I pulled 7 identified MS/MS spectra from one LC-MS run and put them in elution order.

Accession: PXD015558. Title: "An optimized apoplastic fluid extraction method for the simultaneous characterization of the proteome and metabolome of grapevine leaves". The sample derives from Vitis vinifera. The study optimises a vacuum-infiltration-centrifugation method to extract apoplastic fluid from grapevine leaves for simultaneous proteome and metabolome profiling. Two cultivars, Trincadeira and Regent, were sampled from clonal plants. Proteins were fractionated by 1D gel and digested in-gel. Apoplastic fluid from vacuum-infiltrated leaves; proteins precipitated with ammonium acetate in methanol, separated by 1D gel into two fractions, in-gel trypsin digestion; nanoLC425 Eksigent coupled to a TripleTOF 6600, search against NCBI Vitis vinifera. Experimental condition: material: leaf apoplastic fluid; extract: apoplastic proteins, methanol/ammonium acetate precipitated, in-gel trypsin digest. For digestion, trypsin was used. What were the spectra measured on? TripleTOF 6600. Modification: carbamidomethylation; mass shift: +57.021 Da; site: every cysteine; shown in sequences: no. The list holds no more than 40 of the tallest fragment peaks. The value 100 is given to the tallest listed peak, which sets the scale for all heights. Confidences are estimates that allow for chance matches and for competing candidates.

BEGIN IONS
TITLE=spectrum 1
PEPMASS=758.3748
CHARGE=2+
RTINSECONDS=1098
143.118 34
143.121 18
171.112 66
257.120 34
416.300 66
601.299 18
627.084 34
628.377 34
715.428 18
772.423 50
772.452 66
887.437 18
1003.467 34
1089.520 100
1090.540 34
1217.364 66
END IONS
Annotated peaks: 416.300 [y3] | 628.377 [y5] | 715.428 [y6] | 772.423 [y7] | 887.437 [y8] | 1089.520 [y10] | 171.112 [b2] | 143.118 [a2] | 257.120 [internal QQ] | 1090.540 [y10 isotope]
Candidate: GLQQSDDGSPDRLK
Certainty: very high
Explained intensity: 66%
Bond coverage: 7 of 13

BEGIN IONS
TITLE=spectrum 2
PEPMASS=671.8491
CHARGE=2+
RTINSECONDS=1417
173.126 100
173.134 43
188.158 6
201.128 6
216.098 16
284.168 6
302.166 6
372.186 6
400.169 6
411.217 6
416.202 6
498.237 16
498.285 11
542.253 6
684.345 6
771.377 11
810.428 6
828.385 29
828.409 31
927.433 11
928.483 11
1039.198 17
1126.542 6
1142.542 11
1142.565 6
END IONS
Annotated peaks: 411.217 [y3] | 498.237 [y4] | 684.345 [y6] | 771.377 [y7] | 828.409 [y8] | 927.433 [y9] | 1142.565 [y11] | 201.128 [b2] | 302.166 [b3] | 416.202 [b4] | 810.428 [y8-H2O] | 284.168 [b3-H2O] | 173.126 [a2] | 216.098 [internal TN] | 372.186 [internal TNVG]
Candidate: TVTNVGSSVSTYK
Certainty: very high
Explained intensity: 62%
Bond coverage: 8 of 12

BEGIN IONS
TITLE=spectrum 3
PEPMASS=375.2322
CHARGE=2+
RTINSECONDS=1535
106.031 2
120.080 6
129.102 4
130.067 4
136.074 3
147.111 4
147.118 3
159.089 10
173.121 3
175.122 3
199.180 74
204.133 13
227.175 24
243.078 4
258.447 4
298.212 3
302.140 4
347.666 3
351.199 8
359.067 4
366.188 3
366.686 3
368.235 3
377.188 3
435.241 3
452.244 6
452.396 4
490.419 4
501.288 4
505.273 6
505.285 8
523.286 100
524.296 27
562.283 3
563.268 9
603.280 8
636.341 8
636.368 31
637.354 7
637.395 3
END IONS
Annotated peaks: 147.111 [y1] | 204.133 [y2] | 351.199 [y3] | 452.244 [y4] | 523.286 [y5] | 636.368 [y6] | 227.175 [b2] | 298.212 [b3] | 129.102 [y1-H2O] | 505.273 [y5-H2O] | 199.180 [a2] | 120.080 [imm F] | 524.296 [y5 isotope]
Candidate: IIATFGK
Certainty: very high
Explained intensity: 71%
Bond coverage: 6 of 6

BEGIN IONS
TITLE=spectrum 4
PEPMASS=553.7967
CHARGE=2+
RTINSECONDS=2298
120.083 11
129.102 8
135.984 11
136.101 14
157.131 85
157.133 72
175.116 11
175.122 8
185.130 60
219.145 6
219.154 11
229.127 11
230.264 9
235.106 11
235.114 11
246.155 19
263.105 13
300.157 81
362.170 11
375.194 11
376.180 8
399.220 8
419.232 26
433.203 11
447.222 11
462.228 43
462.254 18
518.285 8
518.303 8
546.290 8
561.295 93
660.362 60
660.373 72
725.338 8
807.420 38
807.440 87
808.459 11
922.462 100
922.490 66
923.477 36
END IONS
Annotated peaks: 175.116 [y1] | 246.155 [y2] | 375.194 [y3] | 462.228 [y4] | 561.295 [y5] | 660.373 [y6] | 807.440 [y7] | 922.462 [y8] | 518.285 [y9²⁺] | 185.130 [b2] | 300.157 [b3] | 447.222 [b4] | 546.290 [b5] | 229.127 [y2-NH3] | 157.133 [a2] | 419.232 [a4] | 518.303 [a5] | 235.106 [internal DF-CO] | 263.105 [internal DF] | 362.170 [internal DFV] | 376.180 [internal LDF] | 120.083 [imm F] | 923.477 [y8 isotope]
Candidate: ALDFVVSEAR
Certainty: very high
Explained intensity: 68%
Bond coverage: 9 of 9

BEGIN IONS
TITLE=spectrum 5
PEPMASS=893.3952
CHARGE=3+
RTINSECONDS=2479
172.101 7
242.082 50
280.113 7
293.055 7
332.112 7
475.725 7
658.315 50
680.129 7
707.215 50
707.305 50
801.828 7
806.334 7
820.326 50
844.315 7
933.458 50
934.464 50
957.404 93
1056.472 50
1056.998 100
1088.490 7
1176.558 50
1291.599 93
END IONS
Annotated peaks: 933.458 [y9] | 1176.558 [y12] | 1291.599 [y13] | 957.404 [b7] | 1056.472 [b8] | 934.464 [y9 isotope]
Candidate: LHFHDCFVNGCDGSVLLDGSDGEK
Certainty: high
Explained intensity: 48%
Bond coverage: 5 of 23

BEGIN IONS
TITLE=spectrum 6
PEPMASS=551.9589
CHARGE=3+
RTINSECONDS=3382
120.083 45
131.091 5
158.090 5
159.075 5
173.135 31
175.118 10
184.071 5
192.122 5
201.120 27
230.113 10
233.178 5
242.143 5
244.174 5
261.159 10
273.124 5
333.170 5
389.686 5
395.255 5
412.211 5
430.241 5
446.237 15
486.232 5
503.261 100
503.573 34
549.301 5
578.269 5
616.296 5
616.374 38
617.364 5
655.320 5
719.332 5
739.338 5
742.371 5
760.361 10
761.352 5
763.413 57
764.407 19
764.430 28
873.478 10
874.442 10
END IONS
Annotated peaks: 175.118 [y1] | 446.237 [y4] | 503.261 [y5] | 763.413 [y7] | 201.120 [b2] | 430.241 [b5] | 158.090 [y1-NH3] | 273.124 [y2-NH3] | 486.232 [y5-NH3] | 412.211 [b5-H2O] | 760.361 [b8-H2O] | 761.352 [b8-NH3] | 873.478 [b9-H2O] | 874.442 [b9-NH3] | 173.135 [a2] | 159.075 [internal SA] | 230.113 [internal SAA] | 261.159 [internal LF] | 120.083 [imm F] | 764.407 [y7 isotope]
Candidate: TVSAAFNSLFLGGVDR
Certainty: high
Explained intensity: 67%
Bond coverage: 6 of 15

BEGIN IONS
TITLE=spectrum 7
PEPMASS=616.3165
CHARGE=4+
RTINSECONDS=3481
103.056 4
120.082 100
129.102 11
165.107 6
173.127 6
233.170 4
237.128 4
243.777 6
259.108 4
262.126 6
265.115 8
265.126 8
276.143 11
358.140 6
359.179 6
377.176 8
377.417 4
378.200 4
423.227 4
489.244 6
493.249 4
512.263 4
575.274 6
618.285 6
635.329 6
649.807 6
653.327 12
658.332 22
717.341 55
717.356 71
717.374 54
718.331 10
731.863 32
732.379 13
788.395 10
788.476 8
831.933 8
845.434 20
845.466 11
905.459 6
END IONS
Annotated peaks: 717.356 [y7] | 359.179 [y7²⁺] | 845.434 [y8] | 423.227 [y8²⁺] | 658.332 [y12²⁺] | 731.863 [y13²⁺] | 788.395 [y14²⁺] | 831.933 [y15²⁺] | 905.459 [y16²⁺] | 276.143 [b2] | 377.176 [b3] | 653.327 [b5] | 649.807 [y12-NH3²⁺] | 259.108 [b2-NH3] | 635.329 [b5-H2O] | 265.115 [internal TY] | 358.140 [internal NEN] | 378.200 [internal TYL] | 120.082 [imm F]
Candidate: FQTYLFSLFNENLKPGSTAER
Certainty: high
Explained intensity: 59%
Bond coverage: 9 of 20